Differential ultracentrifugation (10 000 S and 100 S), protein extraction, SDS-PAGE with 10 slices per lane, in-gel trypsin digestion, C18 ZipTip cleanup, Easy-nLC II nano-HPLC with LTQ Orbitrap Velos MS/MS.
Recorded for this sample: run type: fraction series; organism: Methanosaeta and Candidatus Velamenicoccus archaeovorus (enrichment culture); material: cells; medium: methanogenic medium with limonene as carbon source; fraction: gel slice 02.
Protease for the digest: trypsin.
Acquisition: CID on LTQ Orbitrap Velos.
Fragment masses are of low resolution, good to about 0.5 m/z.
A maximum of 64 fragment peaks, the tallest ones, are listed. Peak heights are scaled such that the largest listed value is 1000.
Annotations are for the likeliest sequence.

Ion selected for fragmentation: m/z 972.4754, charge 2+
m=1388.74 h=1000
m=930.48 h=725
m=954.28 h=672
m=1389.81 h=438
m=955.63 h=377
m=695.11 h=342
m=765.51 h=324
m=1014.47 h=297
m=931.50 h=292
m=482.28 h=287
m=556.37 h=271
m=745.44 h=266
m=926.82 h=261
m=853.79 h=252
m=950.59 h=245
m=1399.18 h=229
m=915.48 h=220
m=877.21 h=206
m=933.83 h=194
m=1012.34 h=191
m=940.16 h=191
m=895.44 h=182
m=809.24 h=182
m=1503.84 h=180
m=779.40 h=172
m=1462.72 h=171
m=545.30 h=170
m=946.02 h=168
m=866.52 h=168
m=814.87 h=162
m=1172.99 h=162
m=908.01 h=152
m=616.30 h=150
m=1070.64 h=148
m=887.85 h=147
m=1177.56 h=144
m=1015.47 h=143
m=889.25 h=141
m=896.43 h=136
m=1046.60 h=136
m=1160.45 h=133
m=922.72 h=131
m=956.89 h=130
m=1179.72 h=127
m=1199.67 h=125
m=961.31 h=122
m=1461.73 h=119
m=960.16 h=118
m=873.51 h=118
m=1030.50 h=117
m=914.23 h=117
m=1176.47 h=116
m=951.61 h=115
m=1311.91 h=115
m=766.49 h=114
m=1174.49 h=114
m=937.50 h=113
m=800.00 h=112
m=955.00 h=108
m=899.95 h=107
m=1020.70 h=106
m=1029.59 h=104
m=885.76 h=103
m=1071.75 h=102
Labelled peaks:
y4 545.30
y5 +A 616.30
y6 +E 745.44
y7 +Q 873.51
y8 +G 930.48
y9 +V 1029.59
y10 +F 1176.47
y12 +PD 1388.74
y12++ 695.11
y13 +D 1503.84
y15++ +DL 866.52
b5 556.37
b8 +PDF 915.48
b9 +V 1014.47
b11 +GQ 1199.67
y8 13C 931.50
b9 13C 1015.47
y12 13C 1389.81
Top candidate: VIDLDPDFVGQEAQQNR
How sure: secure
Molecular formula: C83H130N24O30
Precursor error: -1.1 ppm
Explained intensity: 39%
Bond coverage: 10 of 16
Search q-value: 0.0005